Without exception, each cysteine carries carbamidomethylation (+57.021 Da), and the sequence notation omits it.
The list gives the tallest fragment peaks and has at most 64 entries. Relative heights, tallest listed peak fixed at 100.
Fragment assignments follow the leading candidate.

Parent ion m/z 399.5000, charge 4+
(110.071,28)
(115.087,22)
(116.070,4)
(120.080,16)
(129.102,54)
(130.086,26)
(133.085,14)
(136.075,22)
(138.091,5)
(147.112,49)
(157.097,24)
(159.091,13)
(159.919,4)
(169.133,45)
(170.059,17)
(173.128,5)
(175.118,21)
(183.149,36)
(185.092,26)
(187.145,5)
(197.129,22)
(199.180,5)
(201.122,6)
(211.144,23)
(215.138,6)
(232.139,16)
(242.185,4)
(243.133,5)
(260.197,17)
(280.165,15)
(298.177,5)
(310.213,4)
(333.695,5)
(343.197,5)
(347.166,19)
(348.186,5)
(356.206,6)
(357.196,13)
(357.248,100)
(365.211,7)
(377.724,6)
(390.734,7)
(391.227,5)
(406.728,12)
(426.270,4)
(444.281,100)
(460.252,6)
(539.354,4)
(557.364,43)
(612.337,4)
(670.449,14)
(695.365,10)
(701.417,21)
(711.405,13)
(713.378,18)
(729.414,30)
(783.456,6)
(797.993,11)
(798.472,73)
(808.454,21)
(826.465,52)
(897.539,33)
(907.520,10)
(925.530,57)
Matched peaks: 147.112 y1; 260.197 y2; 357.248 y3; 444.281 y4; 557.364 y5; 670.449 y6; 129.102 b2^2; 729.414 b6; 365.211 b6^2; 826.465 b7; 925.530 b8; 130.086 y1-NH3; 242.185 y2-H2O; 426.270 y4-H2O; 539.354 y5-H2O; 711.405 b6-H2O; 356.206 b6-H2O^2; 808.454 b7-H2O; 907.520 b8-H2O; 701.417 a6; 798.472 a7; 897.539 a8; 797.993 p^2; 157.097 SP-CO internal; 169.133 PV-CO internal; 173.128 IS-CO internal; 183.149 IP-CO internal; 185.092 SP internal; 187.145 TI-CO internal; 197.129 PV internal; 201.122 IS internal; 211.144 IP internal; 215.138 TI internal; 280.165 ISP-H2O internal; 298.177 ISP internal; 310.213 IPV internal
Candidate: KKEETIPVIISPLK (prob. 99%)
Chemical formula: C74H131N17O21 | Precursor error: +0.2 ppm | Matched intensity: 76% | Backbone bonds with an ion: 9 of 13 | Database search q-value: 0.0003 | Observed mass: 1593.971 Da | Order not shown by the fragments: E3-I6

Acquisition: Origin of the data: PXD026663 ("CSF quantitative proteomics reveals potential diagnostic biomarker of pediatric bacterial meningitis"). The sample comes from Homo sapiens. The sample: material: cerebrospinal fluid. Digestion was done with trypsin. The instrument used was Q Exactive. Charge deconvolution was applied to those fragments whose charge was readable.